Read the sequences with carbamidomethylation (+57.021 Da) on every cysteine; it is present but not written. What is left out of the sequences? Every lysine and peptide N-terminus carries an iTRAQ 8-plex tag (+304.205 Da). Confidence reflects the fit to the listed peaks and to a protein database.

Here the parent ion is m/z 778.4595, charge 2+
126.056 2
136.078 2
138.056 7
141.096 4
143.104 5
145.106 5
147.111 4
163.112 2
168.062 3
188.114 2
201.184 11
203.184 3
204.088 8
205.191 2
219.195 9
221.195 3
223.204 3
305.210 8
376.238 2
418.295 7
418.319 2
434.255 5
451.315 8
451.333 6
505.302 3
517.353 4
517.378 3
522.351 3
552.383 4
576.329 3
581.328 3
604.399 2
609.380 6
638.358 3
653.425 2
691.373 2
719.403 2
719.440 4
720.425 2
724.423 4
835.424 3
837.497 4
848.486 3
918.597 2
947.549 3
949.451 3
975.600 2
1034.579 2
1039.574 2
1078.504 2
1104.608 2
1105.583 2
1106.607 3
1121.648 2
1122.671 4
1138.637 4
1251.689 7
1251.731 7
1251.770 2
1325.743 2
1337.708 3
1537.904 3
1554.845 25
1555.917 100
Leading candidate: EFGPIAADK 0.90
Chemical formula: C57[13C]14H114N16[15N]2O20
Monoisotopic mass: 1554.8867 Da
Precursor mass error: +11.4 ppm
Explained intensity: 7%
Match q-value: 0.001
Source protein: aspartate-semialdehyde dehydrogenase (Ahy_B03g062443, A0A444ZU59)
Neutral mass: 1554.904 Da
Residues the ladder does not order: P4-I5, A6-D8
Fragment ions: y1+ (451.315), b1+ (434.255), b3+ (638.358), b5+ (848.486), b2+ (581.328), b8+ (1105.583)

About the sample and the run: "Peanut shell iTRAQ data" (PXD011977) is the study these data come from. Species sampled: Arachis hypogaea. Recorded for this sample: run type: fraction series; material: shell; extract: high-pH reversed-phase peptide fraction; itraq channels: mixed treatment conditions. Peptides were produced with trypsin as the protease. Tandem mass spectra were obtained on TripleTOF 5600.